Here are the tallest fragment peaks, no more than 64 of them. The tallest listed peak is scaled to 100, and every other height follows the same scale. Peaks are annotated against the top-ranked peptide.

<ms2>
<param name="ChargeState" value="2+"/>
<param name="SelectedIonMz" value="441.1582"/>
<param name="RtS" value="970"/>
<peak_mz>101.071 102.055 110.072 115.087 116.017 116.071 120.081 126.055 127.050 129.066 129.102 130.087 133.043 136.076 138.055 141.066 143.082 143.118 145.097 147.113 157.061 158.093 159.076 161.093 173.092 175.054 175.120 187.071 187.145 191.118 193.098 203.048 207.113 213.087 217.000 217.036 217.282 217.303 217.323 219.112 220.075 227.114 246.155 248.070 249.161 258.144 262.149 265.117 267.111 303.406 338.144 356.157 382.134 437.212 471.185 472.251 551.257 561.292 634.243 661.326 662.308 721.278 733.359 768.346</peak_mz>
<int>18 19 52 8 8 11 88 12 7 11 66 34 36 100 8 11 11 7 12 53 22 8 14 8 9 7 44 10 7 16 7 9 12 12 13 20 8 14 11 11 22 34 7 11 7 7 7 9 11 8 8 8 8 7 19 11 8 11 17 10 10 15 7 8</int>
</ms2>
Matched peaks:
y2: 227.114
y3: 356.157
y4: 471.185
y5: 634.243
y6: 721.278
b2: 248.070
y3-H2O: 338.144
a1: 133.043
a2: 220.075
internal DEH: 382.134
imm E: 102.055
imm H: 110.072
imm Y: 136.076
What it could be:
- C[Carbamidomethyl]SYDEHA | good
PTMs: carbamidomethylation on C1 | Error: -0.3 ppm | Backbone bonds with an ion: 5 of 6 | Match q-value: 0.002 | From protein: Albumin (Alb, P07724) | Position in protein: 58-64 | Cleavage: one end was not made by the enzyme | Residues the ladder does not order: H6-A7

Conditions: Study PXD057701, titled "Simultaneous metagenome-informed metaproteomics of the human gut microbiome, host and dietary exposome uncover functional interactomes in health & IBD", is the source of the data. The study's record names Homo sapiens and Mus musculus. Stool lysed in 5% SDS, S-trap tryptic digestion, Oasis HLB cleanup; nanoUPLC HSS T3 C18, 155 min gradient; Q Exactive HF-X data-dependent Top10 label-free acquisition. The enzyme used for digestion was trypsin. Fragmented by HCD.